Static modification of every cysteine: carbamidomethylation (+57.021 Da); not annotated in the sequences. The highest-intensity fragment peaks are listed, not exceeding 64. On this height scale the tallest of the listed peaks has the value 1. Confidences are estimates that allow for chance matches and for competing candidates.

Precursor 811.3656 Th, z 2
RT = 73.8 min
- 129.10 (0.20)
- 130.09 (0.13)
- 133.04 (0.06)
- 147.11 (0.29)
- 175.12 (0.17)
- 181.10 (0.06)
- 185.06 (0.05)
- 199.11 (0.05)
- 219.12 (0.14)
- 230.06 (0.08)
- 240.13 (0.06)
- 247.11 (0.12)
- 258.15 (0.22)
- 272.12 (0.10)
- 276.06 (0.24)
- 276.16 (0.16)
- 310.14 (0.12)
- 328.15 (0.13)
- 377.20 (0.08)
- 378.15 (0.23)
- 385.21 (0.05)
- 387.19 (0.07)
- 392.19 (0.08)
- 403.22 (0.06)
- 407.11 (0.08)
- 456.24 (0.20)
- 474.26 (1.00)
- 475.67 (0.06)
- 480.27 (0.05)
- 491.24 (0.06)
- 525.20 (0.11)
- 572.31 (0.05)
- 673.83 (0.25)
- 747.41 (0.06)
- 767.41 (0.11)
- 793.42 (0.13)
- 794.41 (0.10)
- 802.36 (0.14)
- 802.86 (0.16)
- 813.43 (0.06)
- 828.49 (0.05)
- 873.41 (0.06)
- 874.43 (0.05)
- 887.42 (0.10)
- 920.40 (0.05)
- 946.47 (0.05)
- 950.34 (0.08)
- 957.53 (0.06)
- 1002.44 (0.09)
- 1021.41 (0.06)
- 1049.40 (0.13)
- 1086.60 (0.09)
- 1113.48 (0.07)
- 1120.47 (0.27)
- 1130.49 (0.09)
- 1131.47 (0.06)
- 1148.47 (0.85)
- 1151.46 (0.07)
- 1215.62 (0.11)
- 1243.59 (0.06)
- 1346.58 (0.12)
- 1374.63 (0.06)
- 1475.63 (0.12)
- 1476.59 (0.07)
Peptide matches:
1. CDMEEERVVPTEK | 99%
Share of listed intensity explained: 68%; Cleavages seen: 11 of 12; Protein's organism: Homo sapiens; Residues whose order the peaks leave open: C1-D2
Peak labels: 129.10 [y1-H2O]; 130.09 [y1-NH3]; 133.04 [a1]; 147.11 [y1]; 181.10 [PT-H2O internal]; 199.11 [PT internal]; 258.15 [y2-H2O]; 276.06 [b2]; 276.16 [y2]; 310.14 [PTE-H2O internal]; 328.15 [PTE internal]; 377.20 [y3]; 407.11 [b3]; 456.24 [y4-H2O]; 474.26 [y4]; 475.67 [b7++]; 525.20 [b8++]; 673.83 [y11++]; 802.36 [precursor-H2O++]; 802.86 [precursor-NH3++]; 828.49 [y7]; 950.34 [b7]; 957.53 [y8]; 1021.41 [a8]; 1049.40 [b8]; 1086.60 [y9]; 1120.47 [a9]; 1148.47 [b9]; 1215.62 [y10]; 1346.58 [b11]; 1475.63 [b12]

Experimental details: The sample analysed here came from Homo sapiens. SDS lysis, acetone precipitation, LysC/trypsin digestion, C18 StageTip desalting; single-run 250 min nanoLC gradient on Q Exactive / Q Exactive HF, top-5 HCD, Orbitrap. Sample conditions: material: cell line; strain: OVISE. Protein digestion was performed with trypsin. Fragmentation mode: HCD.